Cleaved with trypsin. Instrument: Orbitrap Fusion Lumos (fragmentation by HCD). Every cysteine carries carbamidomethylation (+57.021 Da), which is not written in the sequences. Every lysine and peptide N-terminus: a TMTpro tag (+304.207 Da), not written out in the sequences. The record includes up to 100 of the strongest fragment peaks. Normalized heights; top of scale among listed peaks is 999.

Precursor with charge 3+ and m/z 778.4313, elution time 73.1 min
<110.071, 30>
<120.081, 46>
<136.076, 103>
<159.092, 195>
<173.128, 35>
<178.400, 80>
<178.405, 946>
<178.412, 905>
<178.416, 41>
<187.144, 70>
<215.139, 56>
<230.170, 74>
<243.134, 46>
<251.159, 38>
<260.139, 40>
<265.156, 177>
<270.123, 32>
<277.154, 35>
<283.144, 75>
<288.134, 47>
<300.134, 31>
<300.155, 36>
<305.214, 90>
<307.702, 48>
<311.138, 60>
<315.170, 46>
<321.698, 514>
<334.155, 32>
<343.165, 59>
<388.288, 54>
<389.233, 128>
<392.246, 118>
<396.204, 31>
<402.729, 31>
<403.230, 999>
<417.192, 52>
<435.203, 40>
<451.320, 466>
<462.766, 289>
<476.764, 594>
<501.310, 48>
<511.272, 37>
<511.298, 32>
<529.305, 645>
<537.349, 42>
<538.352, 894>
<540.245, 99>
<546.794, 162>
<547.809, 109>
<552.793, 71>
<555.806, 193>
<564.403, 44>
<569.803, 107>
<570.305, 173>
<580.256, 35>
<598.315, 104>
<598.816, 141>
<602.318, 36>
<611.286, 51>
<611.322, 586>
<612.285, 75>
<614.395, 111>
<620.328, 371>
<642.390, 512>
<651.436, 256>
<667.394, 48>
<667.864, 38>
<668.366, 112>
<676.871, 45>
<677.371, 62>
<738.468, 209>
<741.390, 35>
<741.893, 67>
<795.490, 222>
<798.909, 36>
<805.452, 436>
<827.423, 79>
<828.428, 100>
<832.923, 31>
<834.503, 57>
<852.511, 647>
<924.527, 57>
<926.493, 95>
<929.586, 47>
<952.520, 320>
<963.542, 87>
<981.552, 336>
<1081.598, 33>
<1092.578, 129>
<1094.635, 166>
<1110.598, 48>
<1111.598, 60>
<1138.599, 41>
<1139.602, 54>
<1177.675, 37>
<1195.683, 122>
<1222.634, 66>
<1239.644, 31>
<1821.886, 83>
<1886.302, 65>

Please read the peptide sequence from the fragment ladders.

Precursor m/z = 778.4313, charge = 3+, neutral mass = 2332.272 Da.

y-ion series, C-terminus onward, starting at 19.018 (water plus a proton):
y1 451.320: +432.302 = K(+304.21)
y2 538.352: +87.032 = S
y3 651.436: +113.084 = L/I
y4 738.468: +87.032 = S
y5 795.490: +57.022 = G
y6 852.511: +57.021 = G
y7 981.552: +129.041 = E
y8 1094.635: +113.083 = L/I
y9 1195.683: +101.048 = T
Final y -> MH+: 1137.60 = an open gap

For the b series, read from the N-terminus and start from a proton (1.007):
b1 392.246: +391.239 = S with the terminal +304.21
b2 529.305: +137.059 = H
b3 642.390: +113.085 = L/I
b4 805.452: +163.062 = Y
b5 952.520: +147.068 = F
b6 1138.599: +186.079 = W
b7 1239.644: +101.045 = T

So the match is SHIYFWTLEGGSLSK, and its mass works out to 2332.271 Da. The steps do not tell L from I, so the letters chosen there are not shown by the ladders.

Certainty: 99%
Assigned peaks:
  403.230 b4++
  538.352 y2
  852.511 y6
  529.305 b2
  476.764 b5++
  611.322 b7-H2O++
  321.698 b3++
  642.390 b3
  451.320 y1
  805.452 b4
  620.328 b7++
  981.552 y7
  952.520 b5
  651.436 y3
  795.490 y5
  738.468 y4
  159.092 Imm-W
  265.156 b2++
  1094.635 y8
  1195.683 y9
  392.246 b1
  614.395 a3
  569.803 b6++
  136.076 Imm-Y
  305.214 whole tag
  963.542 y7-H2O
  283.144 internal YF-CO
  187.144 internal TL-CO
  677.371 b8++ isotope
  311.138 internal YF
  1111.598 a6 isotope
  924.527 a5
  834.503 y6-H2O
  215.139 internal TL
  1139.602 b6 isotope
  417.192 internal FWT-H2O
  501.310 a2
  1110.598 a6
  288.134 internal WT
  120.081 Imm-F
  243.134 internal LE
  676.871 b8++
  1138.599 b6
  260.139 internal WT-CO
  435.203 internal FWT
  667.864 b8-H2O++
  1177.675 y9-H2O
  300.155 internal LEG
  277.154 internal IY
  741.390 b9++
  511.298 b2-H2O
  270.123 internal WT-H2O
  334.155 internal FW
  1239.644 b7
  832.923 b12-H2O++
  110.071 Imm-H